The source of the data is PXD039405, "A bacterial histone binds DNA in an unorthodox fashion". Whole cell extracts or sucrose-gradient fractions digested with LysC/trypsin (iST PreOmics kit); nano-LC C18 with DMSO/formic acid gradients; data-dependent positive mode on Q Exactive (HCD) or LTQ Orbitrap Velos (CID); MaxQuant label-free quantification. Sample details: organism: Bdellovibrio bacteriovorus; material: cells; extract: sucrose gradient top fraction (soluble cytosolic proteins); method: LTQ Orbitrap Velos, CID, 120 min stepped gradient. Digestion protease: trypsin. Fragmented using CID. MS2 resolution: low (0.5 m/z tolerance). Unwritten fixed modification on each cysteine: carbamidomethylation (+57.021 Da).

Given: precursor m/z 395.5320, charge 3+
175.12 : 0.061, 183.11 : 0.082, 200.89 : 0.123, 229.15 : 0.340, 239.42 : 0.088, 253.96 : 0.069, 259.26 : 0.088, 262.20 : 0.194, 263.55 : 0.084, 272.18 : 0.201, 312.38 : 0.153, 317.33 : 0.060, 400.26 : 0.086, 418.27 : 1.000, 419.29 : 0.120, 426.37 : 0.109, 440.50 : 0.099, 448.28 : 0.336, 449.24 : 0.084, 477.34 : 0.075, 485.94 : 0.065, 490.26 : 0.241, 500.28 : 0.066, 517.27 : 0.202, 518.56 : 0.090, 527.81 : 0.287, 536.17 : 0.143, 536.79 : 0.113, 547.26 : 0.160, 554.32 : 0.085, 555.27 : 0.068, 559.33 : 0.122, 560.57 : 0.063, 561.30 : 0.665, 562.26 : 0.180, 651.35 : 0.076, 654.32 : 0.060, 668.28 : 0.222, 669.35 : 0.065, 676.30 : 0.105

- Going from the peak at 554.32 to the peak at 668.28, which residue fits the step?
  They sit 113.96 apart, and that matches asparagine (N) (residue mass 114.04).

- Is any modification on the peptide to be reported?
  None to report.

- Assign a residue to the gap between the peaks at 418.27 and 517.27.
  The residue mass of valine (V) is 99.07, which matches the gap of 99.00.

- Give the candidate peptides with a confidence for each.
  ITHAMNVENR (99%)

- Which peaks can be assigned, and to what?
  y1 175.12 | y4^2 259.26 | y2-NH3 272.18 | y3-H2O 400.26 | y3 418.27 | y3 M+1 419.29 | y8^2 485.94 | y4-NH3 500.28 | y4 517.27 | y9^2 or b5-H2O 536.17 | b5 554.32 | b6-NH3 651.35 | b6 668.28 | b6 M+1 669.35

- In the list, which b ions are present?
  b5 and b6.

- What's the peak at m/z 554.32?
  It is b5 at m/z 554.32: the first 5 residues (ITHAM), charge 1+.